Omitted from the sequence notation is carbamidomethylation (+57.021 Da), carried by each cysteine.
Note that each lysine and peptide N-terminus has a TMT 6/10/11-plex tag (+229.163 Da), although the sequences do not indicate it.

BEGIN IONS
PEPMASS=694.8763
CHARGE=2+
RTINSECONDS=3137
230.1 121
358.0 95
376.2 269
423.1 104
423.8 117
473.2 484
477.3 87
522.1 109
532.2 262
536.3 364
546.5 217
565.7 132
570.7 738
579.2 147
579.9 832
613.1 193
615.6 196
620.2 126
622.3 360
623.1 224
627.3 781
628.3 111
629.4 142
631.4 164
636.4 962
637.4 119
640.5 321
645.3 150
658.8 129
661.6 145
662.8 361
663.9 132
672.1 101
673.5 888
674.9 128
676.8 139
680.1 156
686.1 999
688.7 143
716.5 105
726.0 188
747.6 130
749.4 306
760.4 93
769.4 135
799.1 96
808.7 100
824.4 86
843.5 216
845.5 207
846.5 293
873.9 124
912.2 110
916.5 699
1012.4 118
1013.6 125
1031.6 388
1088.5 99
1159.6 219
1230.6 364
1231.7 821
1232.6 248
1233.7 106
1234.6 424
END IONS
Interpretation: QDFEYTK (prob. 0.99)
Precursor error: -0.6 ppm
Cleavages seen: 6 of 6
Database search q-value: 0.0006
Protein: MORC family CW-type zinc finger protein 4 (MORC4, Q8TE76)
Taxon: Homo sapiens
Measured neutral mass: 1387.738 Da
Stretches of unproven order: none
Fragment assignments: 376.2 y1 +K | 477.3 y2 +T | 640.5 y3 +Y | 769.4 y4 +E | 916.5 y5 +F | 1031.6 y6 +D | 473.2 b2 +QD | 620.2 b3 +F | 749.4 b4 +E | 1013.6 b6 or y6-18 | 686.1 prec-18^2

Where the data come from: organism=Homo sapiens. Experimental condition: fraction: 18. Proteolytic enzyme: trypsin. The spectra come from Orbitrap Fusion Lumos, and fragmentation was by CID. Low-resolution MS/MS; allow 0.5 m/z on fragment masses.